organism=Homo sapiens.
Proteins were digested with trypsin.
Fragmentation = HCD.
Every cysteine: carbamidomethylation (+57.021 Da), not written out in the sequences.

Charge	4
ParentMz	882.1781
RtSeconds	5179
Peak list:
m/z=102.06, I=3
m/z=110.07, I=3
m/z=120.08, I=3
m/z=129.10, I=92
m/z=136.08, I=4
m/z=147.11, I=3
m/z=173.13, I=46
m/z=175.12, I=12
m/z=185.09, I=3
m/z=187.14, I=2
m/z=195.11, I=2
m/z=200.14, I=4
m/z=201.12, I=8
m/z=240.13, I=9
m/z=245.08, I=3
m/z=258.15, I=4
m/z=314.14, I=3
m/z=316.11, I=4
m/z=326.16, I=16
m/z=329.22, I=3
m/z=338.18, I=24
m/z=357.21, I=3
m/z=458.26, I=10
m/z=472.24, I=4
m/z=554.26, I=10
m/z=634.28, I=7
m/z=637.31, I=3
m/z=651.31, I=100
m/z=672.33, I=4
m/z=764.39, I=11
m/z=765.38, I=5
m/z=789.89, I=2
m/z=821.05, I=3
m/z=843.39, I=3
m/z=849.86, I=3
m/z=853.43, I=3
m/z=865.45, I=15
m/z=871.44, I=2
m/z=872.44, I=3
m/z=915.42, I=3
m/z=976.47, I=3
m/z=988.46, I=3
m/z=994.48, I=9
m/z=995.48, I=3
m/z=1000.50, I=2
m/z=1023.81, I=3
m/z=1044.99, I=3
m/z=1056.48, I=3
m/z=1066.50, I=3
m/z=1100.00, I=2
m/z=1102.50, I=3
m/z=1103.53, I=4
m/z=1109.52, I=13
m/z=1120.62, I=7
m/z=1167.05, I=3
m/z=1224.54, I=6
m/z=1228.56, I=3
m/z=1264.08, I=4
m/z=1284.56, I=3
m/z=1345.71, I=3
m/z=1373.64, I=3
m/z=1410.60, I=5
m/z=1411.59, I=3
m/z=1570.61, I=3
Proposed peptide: SIKEVDEAKAKEEKLEKCGEDDETIPSEYR
ID confidence: 0.99
Other candidates: nothing close
Mods: only the fixed ones | Calculated monoisotopic mass: 3524.6828 Da | Matched intensity: 65%
Ions assigned:
y_5 651.31
a_2 173.13
y_2 338.18
y_5++ 326.16
y_7 865.45
y_9 1109.52
y_1 175.12
y_6 764.39
b_4 458.26
y_4 554.26
y_8 994.48
internal KE-H2O 240.13
b_2 201.12
y_5-NH3 634.28
y_10 1224.54
y_12 1410.60
internal AK 200.14
internal KEVD 472.24
Y immonium 136.08
internal KE 258.15
internal DEA 316.11
internal DE 245.08
E immonium 102.06
b_3 329.22
y_27+++ 1066.50
internal PSE 314.14
b_8 872.44
y_14++ 849.86
internal KEV 357.21
y_8-H2O 976.47
internal PS 185.09